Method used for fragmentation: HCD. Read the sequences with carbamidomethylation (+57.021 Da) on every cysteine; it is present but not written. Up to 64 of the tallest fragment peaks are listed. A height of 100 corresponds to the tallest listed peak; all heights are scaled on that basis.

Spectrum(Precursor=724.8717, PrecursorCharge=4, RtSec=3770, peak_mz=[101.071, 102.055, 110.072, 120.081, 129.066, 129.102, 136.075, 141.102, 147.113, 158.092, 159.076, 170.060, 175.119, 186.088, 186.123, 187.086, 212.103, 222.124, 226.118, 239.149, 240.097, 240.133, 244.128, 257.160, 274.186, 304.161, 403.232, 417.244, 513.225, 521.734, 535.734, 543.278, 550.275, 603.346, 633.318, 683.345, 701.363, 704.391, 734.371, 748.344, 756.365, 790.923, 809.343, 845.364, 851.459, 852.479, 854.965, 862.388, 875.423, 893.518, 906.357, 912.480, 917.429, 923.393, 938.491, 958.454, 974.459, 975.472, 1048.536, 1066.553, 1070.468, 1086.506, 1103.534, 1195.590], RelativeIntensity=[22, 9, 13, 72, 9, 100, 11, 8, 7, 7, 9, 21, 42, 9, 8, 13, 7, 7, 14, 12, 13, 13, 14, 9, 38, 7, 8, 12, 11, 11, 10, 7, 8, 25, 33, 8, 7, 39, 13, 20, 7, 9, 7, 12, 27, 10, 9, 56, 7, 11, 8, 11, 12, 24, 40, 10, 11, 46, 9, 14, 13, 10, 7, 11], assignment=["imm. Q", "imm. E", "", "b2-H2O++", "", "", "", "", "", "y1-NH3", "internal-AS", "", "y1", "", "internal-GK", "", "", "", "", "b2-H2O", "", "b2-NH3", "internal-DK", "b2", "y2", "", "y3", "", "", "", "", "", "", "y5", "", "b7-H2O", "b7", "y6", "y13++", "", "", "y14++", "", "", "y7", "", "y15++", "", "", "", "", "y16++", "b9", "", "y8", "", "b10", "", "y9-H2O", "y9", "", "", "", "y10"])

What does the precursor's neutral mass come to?
It comes to 2895.458 Da, via (m/z − 1.00728) × 4.

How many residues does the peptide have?
Length: 27 residues.

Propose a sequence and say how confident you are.
KQQASASTDGVDKLSGKEQSFTSLEVR (0.99)